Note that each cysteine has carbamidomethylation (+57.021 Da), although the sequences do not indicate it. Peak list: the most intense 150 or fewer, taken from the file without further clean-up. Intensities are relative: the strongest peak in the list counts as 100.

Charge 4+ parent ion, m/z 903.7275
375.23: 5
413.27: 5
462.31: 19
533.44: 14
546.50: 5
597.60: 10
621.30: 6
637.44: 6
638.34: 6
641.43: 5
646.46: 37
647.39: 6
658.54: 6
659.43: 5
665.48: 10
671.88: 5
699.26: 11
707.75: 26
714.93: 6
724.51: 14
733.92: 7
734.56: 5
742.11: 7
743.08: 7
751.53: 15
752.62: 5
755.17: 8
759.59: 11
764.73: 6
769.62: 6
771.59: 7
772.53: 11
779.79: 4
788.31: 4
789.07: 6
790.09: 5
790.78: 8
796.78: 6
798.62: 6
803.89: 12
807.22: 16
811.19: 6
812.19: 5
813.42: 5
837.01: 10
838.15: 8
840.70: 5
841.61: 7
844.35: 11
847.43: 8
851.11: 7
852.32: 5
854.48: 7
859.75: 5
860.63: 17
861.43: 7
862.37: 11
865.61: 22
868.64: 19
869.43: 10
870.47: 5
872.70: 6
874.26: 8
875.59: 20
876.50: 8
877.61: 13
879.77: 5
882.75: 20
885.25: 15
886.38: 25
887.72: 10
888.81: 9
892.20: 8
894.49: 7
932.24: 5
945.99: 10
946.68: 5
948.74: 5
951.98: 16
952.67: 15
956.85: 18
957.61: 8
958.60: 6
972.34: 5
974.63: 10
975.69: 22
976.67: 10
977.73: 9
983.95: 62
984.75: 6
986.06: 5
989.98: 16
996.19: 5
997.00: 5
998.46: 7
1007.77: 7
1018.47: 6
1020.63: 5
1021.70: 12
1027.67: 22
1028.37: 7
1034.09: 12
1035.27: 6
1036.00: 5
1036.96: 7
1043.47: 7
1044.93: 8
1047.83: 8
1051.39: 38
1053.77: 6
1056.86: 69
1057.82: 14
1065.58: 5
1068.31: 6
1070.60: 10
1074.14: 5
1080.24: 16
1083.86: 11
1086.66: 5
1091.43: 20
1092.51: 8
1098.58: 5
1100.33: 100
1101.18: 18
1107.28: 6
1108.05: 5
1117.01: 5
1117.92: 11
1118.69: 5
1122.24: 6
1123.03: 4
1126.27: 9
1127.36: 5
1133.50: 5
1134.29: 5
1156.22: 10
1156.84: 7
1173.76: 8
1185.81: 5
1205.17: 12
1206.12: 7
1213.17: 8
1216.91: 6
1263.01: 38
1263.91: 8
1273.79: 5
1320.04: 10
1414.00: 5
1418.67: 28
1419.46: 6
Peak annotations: 375.23 is y3, 462.31 is y4, 533.44 is y5, 646.46 is y6, 647.39 is y6 M+1, 665.48 is b13++, 759.59 is y7, 860.63 is y8, 956.85 is b18++, 975.69 is y9, 976.67 is y9 M+1, 1047.83 is b20-H2O++, 1056.86 is b20++, 1080.24 is b31+++, 1100.33 is b21++, 1156.22 is b33+++, 1205.17 is b23++, 1263.01 is b24++, 1414.00 is y13
Suggested sequence: AADELEKDGISAEVVDLRTVSPLDIDTIIASVEK
How sure: confident
Formula: C156H263N39O58; Theoretical neutral mass: 3610.8829 Da; Mass error: -0.6 ppm; Intensity explained: 26%; Bonds covered: 14 of 33; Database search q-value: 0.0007; Organism: Bacillus subtilis

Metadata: This sample is of Bacillus subtilis subsp. subtilis str. 168 origin. The sample: strain: 168 trp+; material: cells (intracellular proteins); extract: Lys-C digest; method: LTQ Orbitrap Elite, CID. Frag. method: CID. Fragment tolerance: 0.5 m/z.